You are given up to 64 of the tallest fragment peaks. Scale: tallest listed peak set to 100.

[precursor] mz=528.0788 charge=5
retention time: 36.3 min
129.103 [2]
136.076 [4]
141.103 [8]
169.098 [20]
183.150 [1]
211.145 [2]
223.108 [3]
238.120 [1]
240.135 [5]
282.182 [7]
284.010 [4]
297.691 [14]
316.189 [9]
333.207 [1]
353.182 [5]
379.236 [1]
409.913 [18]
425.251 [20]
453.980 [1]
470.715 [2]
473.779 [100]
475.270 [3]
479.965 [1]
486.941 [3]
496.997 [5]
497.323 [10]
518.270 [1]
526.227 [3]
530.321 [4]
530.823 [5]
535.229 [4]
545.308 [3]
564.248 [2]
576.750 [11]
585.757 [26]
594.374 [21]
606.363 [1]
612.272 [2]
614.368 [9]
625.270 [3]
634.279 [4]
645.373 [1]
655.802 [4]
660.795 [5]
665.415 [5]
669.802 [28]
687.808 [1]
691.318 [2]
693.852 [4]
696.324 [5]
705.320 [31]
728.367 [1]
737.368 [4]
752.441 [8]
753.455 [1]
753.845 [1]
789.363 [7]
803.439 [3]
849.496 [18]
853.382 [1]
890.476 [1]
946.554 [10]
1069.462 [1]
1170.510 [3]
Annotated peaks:
  141.10 internal PA-CO
  169.10 internal PA
  183.15 internal LP-CO
  211.15 internal LP
  240.14 b2-H2O
  282.18 internal PAL
  297.69 y5^2
  316.19 y9^3
  333.21 y6^2
  353.18 internal PPSA
  379.24 internal PALP
  409.91 y12^3
  425.25 y8^2
  470.72 b8^2
  473.78 y9^2
  497.32 y4
  526.23 b9-H2O^2
  530.32 y10^2
  530.82 y10^2 iso1
  535.23 b9^2
  576.75 b10-H2O^2
  585.76 b10^2
  594.37 y5
  614.37 y12^2
  625.27 b11-H2O^2
  634.28 b11^2
  660.80 b12-H2O^2
  665.42 y6
  669.80 b12^2
  696.32 b13-H2O^2
  705.32 b13^2
  752.44 y7
  753.85 b14^2
  789.36 b15^2
  849.50 y8
  853.38 b7
  946.55 y9
  1069.46 b9
  1170.51 b10
Peptide matches:
* KENTENHSETPAAPALPPSAPPKPR [almost certain]
Modified residues: none
Formula: C114H182N34O38
Mass error: +8.4 ppm
Bonds covered: 15 of 24
From protein: Phosphatase and actin regulator 2 (PHACTR2, O75167)
Residues: 140-164
Organism: Homo sapiens
Neutral mass: 2635.358 Da

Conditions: Organism: Homo sapiens. Peptides were produced with trypsin as the protease. Fragmentation method: HCD.